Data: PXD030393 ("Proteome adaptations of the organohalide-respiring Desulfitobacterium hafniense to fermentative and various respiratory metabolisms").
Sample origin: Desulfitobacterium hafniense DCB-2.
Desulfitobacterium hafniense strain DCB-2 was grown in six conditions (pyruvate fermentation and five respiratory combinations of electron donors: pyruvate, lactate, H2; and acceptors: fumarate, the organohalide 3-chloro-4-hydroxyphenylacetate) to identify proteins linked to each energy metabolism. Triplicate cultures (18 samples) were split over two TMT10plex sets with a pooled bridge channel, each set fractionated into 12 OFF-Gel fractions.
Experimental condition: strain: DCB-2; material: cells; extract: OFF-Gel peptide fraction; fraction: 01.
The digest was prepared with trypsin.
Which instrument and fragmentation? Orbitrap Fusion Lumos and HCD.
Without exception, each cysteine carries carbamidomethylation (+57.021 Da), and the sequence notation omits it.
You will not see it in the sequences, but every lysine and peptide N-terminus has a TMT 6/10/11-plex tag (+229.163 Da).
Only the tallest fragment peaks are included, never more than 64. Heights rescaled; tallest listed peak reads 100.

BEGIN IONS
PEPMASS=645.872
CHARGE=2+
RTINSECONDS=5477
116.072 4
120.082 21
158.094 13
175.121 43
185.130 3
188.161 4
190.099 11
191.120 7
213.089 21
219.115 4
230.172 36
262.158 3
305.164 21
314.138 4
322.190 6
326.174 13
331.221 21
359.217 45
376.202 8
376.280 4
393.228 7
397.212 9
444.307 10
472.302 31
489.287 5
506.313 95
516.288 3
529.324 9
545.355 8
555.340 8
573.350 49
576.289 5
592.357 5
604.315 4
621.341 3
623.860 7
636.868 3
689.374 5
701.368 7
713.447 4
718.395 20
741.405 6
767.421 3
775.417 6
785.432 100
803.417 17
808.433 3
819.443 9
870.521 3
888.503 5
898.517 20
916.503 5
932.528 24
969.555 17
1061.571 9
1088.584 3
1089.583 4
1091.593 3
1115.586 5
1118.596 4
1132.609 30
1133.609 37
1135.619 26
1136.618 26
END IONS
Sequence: ELTPDLAFR
Probability: 99%
Other possibilities: none
Mods: only the fixed ones
Formula: C56[13C]4H96N13[15N]O17
Monoisotopic mass: 1289.7182 Da
Intensity explained: 73%
Source protein: Phosphoglucosamine mutase (glmM, Q24NW7)
Protein positions: 17-25
Taxon: Desulfitobacterium hafniense
Observed mass: 1289.729 Da
Residues the ladder does not order: none
Marked peaks: Imm-F 120.082, y1-NH3 158.094, y1 175.121, LA internal 185.130, AF-CO internal 191.120, PD internal 213.089, AF internal 219.115, cleaved tag 230.172, y2-NH3 305.164, TPD internal 314.138, y2 322.190, PDL internal 326.174, a1 331.221, b1 359.217, y3-NH3 376.202, y3 393.228, PDLA internal 397.212, a2 444.307, b2 472.302, y4-NH3 489.287, y4 506.313, a3 545.355, b3-H2O 555.340, b3 573.350, y5-NH3 604.315, y5 621.341, precursor-H2O(2+) 636.868, y6-NH3 701.368, y6 718.395, b5-H2O 767.421, b5 785.432, y7 819.443, a6 870.521, b6 898.517, y8 932.528, b7 969.555